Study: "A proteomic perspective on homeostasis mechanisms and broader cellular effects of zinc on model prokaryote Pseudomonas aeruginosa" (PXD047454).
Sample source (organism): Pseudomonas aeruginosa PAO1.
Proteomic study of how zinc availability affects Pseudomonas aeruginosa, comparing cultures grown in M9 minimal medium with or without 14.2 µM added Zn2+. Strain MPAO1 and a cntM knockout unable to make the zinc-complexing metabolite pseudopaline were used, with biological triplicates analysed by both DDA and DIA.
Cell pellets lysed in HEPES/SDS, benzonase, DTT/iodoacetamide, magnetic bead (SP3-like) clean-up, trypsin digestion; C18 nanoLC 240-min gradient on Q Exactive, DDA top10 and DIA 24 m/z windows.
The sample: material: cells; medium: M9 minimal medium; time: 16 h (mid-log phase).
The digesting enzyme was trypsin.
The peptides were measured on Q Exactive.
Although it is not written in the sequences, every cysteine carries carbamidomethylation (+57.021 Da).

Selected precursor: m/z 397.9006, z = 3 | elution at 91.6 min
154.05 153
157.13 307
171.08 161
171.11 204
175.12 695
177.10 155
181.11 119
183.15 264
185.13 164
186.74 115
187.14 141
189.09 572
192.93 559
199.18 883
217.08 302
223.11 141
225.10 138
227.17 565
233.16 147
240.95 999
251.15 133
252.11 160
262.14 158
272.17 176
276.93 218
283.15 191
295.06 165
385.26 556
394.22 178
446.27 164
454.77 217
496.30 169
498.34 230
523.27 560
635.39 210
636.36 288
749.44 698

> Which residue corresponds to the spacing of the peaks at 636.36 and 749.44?
Subtraction gives 113.08, which matches the residue mass of leucine or isoleucine (L/I) (113.08).

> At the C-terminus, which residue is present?
Arginine (R).

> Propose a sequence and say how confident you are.
SELILLHNPR
How sure: 99%

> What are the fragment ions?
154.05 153 n/a
157.13 307 n/a
171.08 161 n/a
171.11 204 n/a
175.12 695 y1
177.10 155 n/a
181.11 119 n/a
183.15 264 n/a
185.13 164 n/a
186.74 115 n/a
187.14 141 n/a
189.09 572 a2
192.93 559 n/a
199.18 883 n/a
217.08 302 b2
223.11 141 n/a
225.10 138 n/a
227.17 565 n/a
233.16 147 n/a
240.95 999 n/a
251.15 133 n/a
252.11 160 n/a
262.14 158 y4++
272.17 176 y2
276.93 218 n/a
283.15 191 n/a
295.06 165 n/a
385.26 556 n/a
394.22 178 n/a
446.27 164 n/a
454.77 217 n/a
496.30 169 n/a
498.34 230 n/a
523.27 560 y4
635.39 210 n/a
636.36 288 y5
749.44 698 y6

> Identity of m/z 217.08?
The peak at m/z 217.08 is assigned to b2, which represents the first 2 residues (SE), charge 1+.